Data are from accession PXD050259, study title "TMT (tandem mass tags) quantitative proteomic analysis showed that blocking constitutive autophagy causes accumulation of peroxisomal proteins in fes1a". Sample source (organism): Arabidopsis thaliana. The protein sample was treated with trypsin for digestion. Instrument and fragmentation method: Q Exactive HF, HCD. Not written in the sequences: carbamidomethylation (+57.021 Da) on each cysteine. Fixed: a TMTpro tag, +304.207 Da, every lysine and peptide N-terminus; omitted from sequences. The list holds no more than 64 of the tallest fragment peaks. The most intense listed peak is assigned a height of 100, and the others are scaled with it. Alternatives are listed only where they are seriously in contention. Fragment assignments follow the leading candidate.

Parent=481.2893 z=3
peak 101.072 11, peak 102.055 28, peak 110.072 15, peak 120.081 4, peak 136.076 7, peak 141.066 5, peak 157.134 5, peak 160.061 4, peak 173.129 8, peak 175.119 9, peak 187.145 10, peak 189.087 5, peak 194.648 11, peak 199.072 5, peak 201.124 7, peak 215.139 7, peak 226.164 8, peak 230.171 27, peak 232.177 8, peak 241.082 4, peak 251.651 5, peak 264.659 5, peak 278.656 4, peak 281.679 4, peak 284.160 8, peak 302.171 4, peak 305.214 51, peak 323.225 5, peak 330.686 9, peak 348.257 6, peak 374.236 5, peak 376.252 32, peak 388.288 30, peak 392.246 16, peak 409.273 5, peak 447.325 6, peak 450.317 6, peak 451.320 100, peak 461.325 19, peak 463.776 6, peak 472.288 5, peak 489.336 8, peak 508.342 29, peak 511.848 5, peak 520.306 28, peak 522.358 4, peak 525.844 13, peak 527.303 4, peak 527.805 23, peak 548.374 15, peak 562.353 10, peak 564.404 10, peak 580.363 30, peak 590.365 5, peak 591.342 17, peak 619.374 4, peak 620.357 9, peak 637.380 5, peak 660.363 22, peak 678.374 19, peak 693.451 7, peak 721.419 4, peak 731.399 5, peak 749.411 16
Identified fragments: 451.320 = y_1+ +K; 226.164 = y_1++; 580.363 = y_2+ +E; 693.451 = y_3+ +L; 392.246 = b_1+ +S; 520.306 = b_2+ +Q; 591.342 = b_3+ +A; 678.374 = b_4+ +S; 749.411 = b_5+ +A; 562.353 = y_2-H2O+; 281.679 = y_2-H2O++; 374.236 = y_4-NH3++; 660.363 = b_4-H2O+; 731.399 = b_5-H2O+; 721.419 = a_5+; 101.072 = immonium Q; 102.055 = immonium E; 305.214 = whole tag
Best hit: SQASALEK
Chance of being right: 99%
Alternatives: none in contention
PTMs: only the fixed ones
Chemical formula: C50[13C]14H110N12[15N]4O20
Precursor error: +1.9 ppm
Explained intensity: 47%
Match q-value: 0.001
Neutral mass: 1440.846 Da
Residues the ladder does not order: none